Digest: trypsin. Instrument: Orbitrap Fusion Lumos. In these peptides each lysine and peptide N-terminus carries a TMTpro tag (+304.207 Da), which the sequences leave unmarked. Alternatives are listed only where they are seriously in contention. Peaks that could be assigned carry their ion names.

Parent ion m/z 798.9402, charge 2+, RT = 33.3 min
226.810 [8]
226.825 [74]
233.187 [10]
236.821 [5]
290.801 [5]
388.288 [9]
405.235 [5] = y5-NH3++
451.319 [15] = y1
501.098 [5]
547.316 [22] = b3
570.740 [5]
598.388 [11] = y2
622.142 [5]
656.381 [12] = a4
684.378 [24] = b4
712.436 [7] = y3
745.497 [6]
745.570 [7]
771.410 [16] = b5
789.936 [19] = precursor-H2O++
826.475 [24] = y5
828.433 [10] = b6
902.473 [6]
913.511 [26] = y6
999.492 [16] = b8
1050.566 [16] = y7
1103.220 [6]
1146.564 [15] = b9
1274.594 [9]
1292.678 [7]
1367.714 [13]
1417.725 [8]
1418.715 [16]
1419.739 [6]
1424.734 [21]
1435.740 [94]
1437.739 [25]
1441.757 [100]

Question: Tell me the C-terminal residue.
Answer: The residue is lysine (K).

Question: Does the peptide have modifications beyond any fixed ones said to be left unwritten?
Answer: No modifications to list.

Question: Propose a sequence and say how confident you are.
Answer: GGQHSGGNFK
ID confidence: confident, 99%

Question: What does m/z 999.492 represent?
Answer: Identity of m/z 999.492: b8 - the first 8 residues (GGQHSGGN), charge 1+.

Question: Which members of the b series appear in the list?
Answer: b3, b4, b5, b6, b8 and b9.

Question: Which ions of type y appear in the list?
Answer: y1, y2, y3, y5, y6 and y7.

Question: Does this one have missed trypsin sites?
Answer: There are none.